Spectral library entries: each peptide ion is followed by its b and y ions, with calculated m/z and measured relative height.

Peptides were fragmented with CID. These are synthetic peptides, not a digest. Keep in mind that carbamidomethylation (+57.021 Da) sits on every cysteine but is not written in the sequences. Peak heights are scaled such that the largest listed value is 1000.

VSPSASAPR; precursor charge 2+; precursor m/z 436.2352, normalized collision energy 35
```text
productMz=175.119, i=4, label=y1
productMz=187.108, i=25, label=b2
productMz=251.143, i=1, label=y5²⁺
productMz=272.172, i=10, label=y2
productMz=284.160, i=1, label=b3
productMz=294.659, i=1, label=y6²⁺
productMz=343.185, i=1000, label=y7²⁺
productMz=343.209, i=1000, label=y3
productMz=371.193, i=6, label=b4
productMz=386.701, i=23, label=y8²⁺
productMz=430.241, i=66, label=y4
productMz=442.230, i=10, label=b5
productMz=501.278, i=12, label=y5
productMz=529.262, i=10, label=b6
productMz=588.310, i=13, label=y6
productMz=600.299, i=7, label=b7
productMz=685.363, i=82, label=y7
productMz=697.352, i=2, label=b8
productMz=772.395, i=3, label=y8
```

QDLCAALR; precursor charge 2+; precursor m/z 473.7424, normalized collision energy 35
```text
productMz=175.119, i=317, label=y1
productMz=244.093, i=182, label=b2
productMz=288.203, i=639, label=y2
productMz=295.658, i=135, label=y5²⁺
productMz=352.200, i=272, label=y6²⁺
productMz=357.177, i=576, label=b3
productMz=359.240, i=896, label=y3
productMz=430.277, i=1000, label=y4
productMz=517.208, i=70, label=b4
productMz=588.245, i=97, label=b5
productMz=590.308, i=541, label=y5
productMz=659.282, i=104, label=b6
productMz=703.392, i=347, label=y6
productMz=772.366, i=98, label=b7
productMz=818.419, i=131, label=y7
```

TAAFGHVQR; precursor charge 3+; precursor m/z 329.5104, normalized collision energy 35
```text
productMz=173.092, i=122, label=b2
productMz=175.119, i=10, label=y1
productMz=201.627, i=4, label=y3²⁺
productMz=244.129, i=11, label=b3
productMz=270.156, i=9, label=y4²⁺
productMz=298.667, i=34, label=y5²⁺
productMz=303.178, i=9, label=y2
productMz=372.201, i=89, label=y6²⁺
productMz=391.198, i=5, label=b4
productMz=402.246, i=9, label=y3
productMz=406.706, i=2, label=b8²⁺
productMz=407.720, i=1000, label=y7²⁺
productMz=443.238, i=109, label=y8²⁺
productMz=448.219, i=2, label=b5
productMz=539.305, i=1, label=y4
productMz=585.278, i=1, label=b6
productMz=596.326, i=8, label=y5
productMz=743.395, i=1, label=y6
```

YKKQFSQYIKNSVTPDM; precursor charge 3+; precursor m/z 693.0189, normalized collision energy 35
```text
productMz=265.085, i=25, label=y2
productMz=292.166, i=14, label=b2
productMz=348.197, i=2, label=b5²⁺
productMz=362.138, i=337, label=y3
productMz=391.713, i=3, label=b6²⁺
productMz=420.261, i=3, label=b3
productMz=446.216, i=4, label=y8²⁺
productMz=455.743, i=14, label=b7²⁺
productMz=463.186, i=91, label=y4
productMz=502.758, i=5, label=y9²⁺
productMz=537.274, i=22, label=b8²⁺
productMz=548.319, i=9, label=b4
productMz=562.254, i=22, label=y5
productMz=584.289, i=17, label=y10²⁺
productMz=593.816, i=61, label=b9²⁺
productMz=648.319, i=7, label=y11²⁺
productMz=649.286, i=17, label=y6
productMz=657.864, i=16, label=b10²⁺
productMz=695.388, i=4, label=b5
productMz=714.885, i=10, label=b11²⁺
productMz=758.401, i=20, label=b12²⁺
productMz=763.329, i=13, label=y7
productMz=765.369, i=18, label=y13²⁺
productMz=782.420, i=13, label=b6
productMz=807.936, i=333, label=b13²⁺
productMz=829.398, i=4, label=y14²⁺
productMz=858.459, i=1000, label=b14²⁺
productMz=891.424, i=46, label=y8
productMz=893.446, i=57, label=y15²⁺
productMz=906.986, i=15, label=b15²⁺
productMz=910.478, i=16, label=b7
productMz=957.493, i=10, label=y16²⁺
productMz=964.499, i=243, label=b16²⁺
productMz=1004.508, i=23, label=y9
productMz=1073.542, i=10, label=b8
productMz=1167.571, i=11, label=y10
productMz=1186.625, i=28, label=b9
productMz=1295.630, i=1, label=y11
productMz=1314.720, i=1, label=b10
productMz=1515.795, i=1, label=b12
productMz=1614.864, i=1, label=b13
```

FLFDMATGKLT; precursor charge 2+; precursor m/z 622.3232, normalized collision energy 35
```text
productMz=233.150, i=369, label=y2
productMz=261.160, i=195, label=b2
productMz=361.199, i=61, label=y7²⁺
productMz=361.245, i=61, label=y3
productMz=408.228, i=52, label=b3
productMz=418.266, i=181, label=y4
productMz=492.247, i=87, label=y9²⁺
productMz=506.252, i=208, label=b9²⁺
productMz=519.314, i=248, label=y5
productMz=523.255, i=129, label=b4
productMz=548.789, i=570, label=y10²⁺
productMz=562.794, i=1000, label=b10²⁺
productMz=590.351, i=302, label=y6
productMz=654.296, i=140, label=b5
productMz=721.391, i=131, label=y7
productMz=725.333, i=201, label=b6
productMz=826.380, i=121, label=b7
productMz=836.418, i=162, label=y8
productMz=883.402, i=111, label=b8
productMz=983.487, i=406, label=y9
productMz=1011.497, i=741, label=b9
productMz=1096.571, i=17, label=y10
productMz=1124.581, i=465, label=b10
```

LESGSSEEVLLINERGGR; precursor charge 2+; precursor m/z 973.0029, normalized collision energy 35
```text
productMz=289.162, i=70, label=y3
productMz=330.166, i=12, label=b3
productMz=387.187, i=9, label=b4
productMz=445.263, i=166, label=y4
productMz=474.219, i=11, label=b5
productMz=514.304, i=86, label=y9²⁺
productMz=561.251, i=8, label=b6
productMz=563.838, i=218, label=y10²⁺
productMz=574.306, i=32, label=y5
productMz=628.359, i=576, label=y11²⁺
productMz=688.349, i=141, label=y6
productMz=690.294, i=35, label=b7
productMz=692.881, i=51, label=y12²⁺
productMz=779.913, i=104, label=y14²⁺
productMz=801.433, i=169, label=y7
productMz=808.424, i=153, label=y15²⁺
productMz=819.337, i=47, label=b8
productMz=857.436, i=1000, label=b16²⁺
productMz=914.517, i=202, label=y8
productMz=916.461, i=68, label=y17²⁺
productMz=918.405, i=85, label=b9
productMz=1027.601, i=97, label=y9
productMz=1031.489, i=73, label=b10
productMz=1126.669, i=205, label=y10
productMz=1144.573, i=68, label=b11
productMz=1255.712, i=56, label=y11
productMz=1257.657, i=31, label=b12
productMz=1371.700, i=10, label=b13
productMz=1384.754, i=14, label=y12
productMz=1471.786, i=11, label=y13
productMz=1500.743, i=24, label=b14
productMz=1615.840, i=3, label=y15
productMz=1656.844, i=71, label=b15
productMz=1702.872, i=6, label=y16
productMz=1713.865, i=10, label=b16
productMz=1770.887, i=68, label=b17
```

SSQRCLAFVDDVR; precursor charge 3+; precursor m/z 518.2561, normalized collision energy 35
```text
productMz=175.071, i=27, label=b2
productMz=175.119, i=27, label=y1
productMz=230.119, i=65, label=b4²⁺
productMz=274.187, i=371, label=y2
productMz=302.158, i=68, label=y5²⁺
productMz=303.130, i=25, label=b3
productMz=310.134, i=5, label=b5²⁺
productMz=366.677, i=172, label=b6²⁺
productMz=375.693, i=581, label=y6²⁺
productMz=389.214, i=113, label=y3
productMz=402.195, i=914, label=b7²⁺
productMz=411.211, i=85, label=y7²⁺
productMz=459.231, i=38, label=b4
productMz=467.753, i=84, label=y8²⁺
productMz=475.729, i=1000, label=b8²⁺
productMz=504.241, i=930, label=y4
productMz=525.263, i=203, label=b9²⁺
productMz=582.777, i=117, label=b10²⁺
productMz=603.310, i=773, label=y5
productMz=619.262, i=25, label=b5
productMz=640.290, i=469, label=b11²⁺
productMz=689.825, i=165, label=b12²⁺
productMz=689.848, i=165, label=y11²⁺
productMz=732.346, i=100, label=b6
productMz=733.364, i=36, label=y12²⁺
productMz=750.378, i=934, label=y6
productMz=803.383, i=413, label=b7
productMz=821.415, i=223, label=y7
productMz=934.499, i=4, label=y8
productMz=950.451, i=138, label=b8
productMz=1164.547, i=2, label=b10
```

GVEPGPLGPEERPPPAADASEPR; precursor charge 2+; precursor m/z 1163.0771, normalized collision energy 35
```text
productMz=383.193, i=4, label=b4
productMz=401.214, i=2, label=y3
productMz=440.214, i=3, label=b5
productMz=488.246, i=5, label=y4
productMz=537.267, i=1, label=b6
productMz=554.275, i=3, label=y11²⁺
productMz=559.283, i=325, label=y5
productMz=632.326, i=31, label=y12²⁺
productMz=650.351, i=9, label=b7
productMz=658.336, i=3, label=b13²⁺
productMz=674.310, i=19, label=y6
productMz=696.847, i=35, label=y13²⁺
productMz=707.372, i=5, label=b8
productMz=745.348, i=7, label=y7
productMz=755.388, i=10, label=b15²⁺
productMz=761.368, i=3, label=y14²⁺
productMz=804.425, i=5, label=b9
productMz=809.895, i=25, label=y15²⁺
productMz=816.385, i=13, label=y8
productMz=826.426, i=8, label=b17²⁺
productMz=838.405, i=51, label=y16²⁺
productMz=894.947, i=4, label=y17²⁺
productMz=913.437, i=25, label=y9
productMz=919.458, i=5, label=b19²⁺
productMz=933.468, i=70, label=b10
productMz=962.974, i=12, label=b20²⁺
productMz=971.984, i=15, label=y19²⁺
productMz=1010.490, i=22, label=y10
productMz=1020.511, i=1000, label=y20²⁺
productMz=1062.510, i=37, label=b11
productMz=1076.021, i=16, label=b22²⁺
productMz=1085.032, i=7, label=y21²⁺
productMz=1107.543, i=291, label=y11
productMz=1218.611, i=139, label=b12
productMz=1263.644, i=35, label=y12
productMz=1315.664, i=9, label=b13
productMz=1392.687, i=42, label=y13
productMz=1412.717, i=8, label=b14
productMz=1509.770, i=3, label=b15
productMz=1521.729, i=1, label=y14
productMz=1580.807, i=3, label=b16
productMz=1618.782, i=3, label=y15
productMz=1651.844, i=18, label=b17
productMz=1675.803, i=6, label=y16
productMz=1766.871, i=290, label=b18
productMz=1837.908, i=7, label=b19
productMz=1885.940, i=3, label=y18
productMz=1924.940, i=3, label=b20
```

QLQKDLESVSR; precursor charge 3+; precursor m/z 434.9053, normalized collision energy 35
```text
productMz=175.119, i=58, label=y1
productMz=181.113, i=16, label=y3²⁺
productMz=224.629, i=250, label=y4²⁺
productMz=242.150, i=45, label=b2
productMz=262.151, i=314, label=y2
productMz=289.151, i=50, label=y5²⁺
productMz=307.169, i=23, label=b5²⁺
productMz=345.693, i=93, label=y6²⁺
productMz=361.219, i=241, label=y3
productMz=363.711, i=70, label=b6²⁺
productMz=370.208, i=24, label=b3
productMz=403.206, i=65, label=y7²⁺
productMz=428.232, i=113, label=b7²⁺
productMz=448.251, i=1000, label=y4
productMz=467.254, i=236, label=y8²⁺
productMz=471.748, i=76, label=b8²⁺
productMz=498.303, i=15, label=b4
productMz=521.282, i=83, label=b9²⁺
productMz=531.283, i=239, label=y9²⁺
productMz=564.798, i=27, label=b10²⁺
productMz=577.294, i=336, label=y5
productMz=587.825, i=51, label=y10²⁺
productMz=613.330, i=35, label=b5
productMz=690.378, i=31, label=y6
productMz=726.414, i=21, label=b6
productMz=805.405, i=5, label=y7
productMz=855.457, i=31, label=b7
productMz=942.489, i=1, label=b8
```